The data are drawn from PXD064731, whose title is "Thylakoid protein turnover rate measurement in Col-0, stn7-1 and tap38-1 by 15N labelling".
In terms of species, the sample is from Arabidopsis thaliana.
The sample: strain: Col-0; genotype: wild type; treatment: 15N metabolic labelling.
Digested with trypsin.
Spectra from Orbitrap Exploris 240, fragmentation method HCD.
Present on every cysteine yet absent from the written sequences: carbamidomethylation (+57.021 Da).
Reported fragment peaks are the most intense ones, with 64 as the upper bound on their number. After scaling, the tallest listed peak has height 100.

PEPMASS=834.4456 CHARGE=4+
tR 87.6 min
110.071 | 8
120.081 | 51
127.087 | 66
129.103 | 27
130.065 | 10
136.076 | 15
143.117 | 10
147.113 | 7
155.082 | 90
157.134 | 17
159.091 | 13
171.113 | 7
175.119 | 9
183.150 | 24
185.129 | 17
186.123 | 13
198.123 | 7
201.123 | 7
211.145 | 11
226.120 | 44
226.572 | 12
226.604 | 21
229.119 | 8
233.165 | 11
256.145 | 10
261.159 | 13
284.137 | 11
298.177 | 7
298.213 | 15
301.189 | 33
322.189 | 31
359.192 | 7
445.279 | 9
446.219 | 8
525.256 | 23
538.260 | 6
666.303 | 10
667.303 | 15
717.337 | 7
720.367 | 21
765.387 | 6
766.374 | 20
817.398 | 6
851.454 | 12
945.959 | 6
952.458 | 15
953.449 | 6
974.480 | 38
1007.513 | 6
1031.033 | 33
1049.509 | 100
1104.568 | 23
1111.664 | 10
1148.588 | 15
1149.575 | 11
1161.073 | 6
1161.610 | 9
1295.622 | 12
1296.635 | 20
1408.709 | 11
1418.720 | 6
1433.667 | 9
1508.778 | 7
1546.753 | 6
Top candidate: GPAPLSLALAHADIDEAGKVLFVPWVETDFR (prob. 90%)
PTMs: none
Molecular formula: C155H236N38O44
Theoretical neutral mass: 3333.7398 Da
Precursor mass error: +4.1 ppm
Cleavages seen: 12 of 30
Precursor neutral mass: 3333.753 Da
Marked peaks: 175.12 is y1; 322.19 is y2; 538.26 is y4; 667.30 is y5; 766.37 is y6; 952.46 is y7; 1049.51 is y8; 525.26 is y8++; 1148.59 is y9; 1295.62 is y10; 1408.71 is y11; 155.08 is b2; 226.12 is b3; 127.09 is a2; 198.12 is a3; 157.13 is internal LA-CO; 183.15 is internal PL-CO; 185.13 is internal LA; 186.12 is internal GK; 201.12 is internal LS; 211.15 is internal PL; 229.12 is internal DI; 233.17 is internal LF-CO; 256.15 is internal PW-CO; 261.16 is internal LF; 284.14 is internal PW; 298.18 is internal PLS; 298.21 is internal LAL; 110.07 is imm(H); 120.08 is imm(F); 159.09 is imm(W)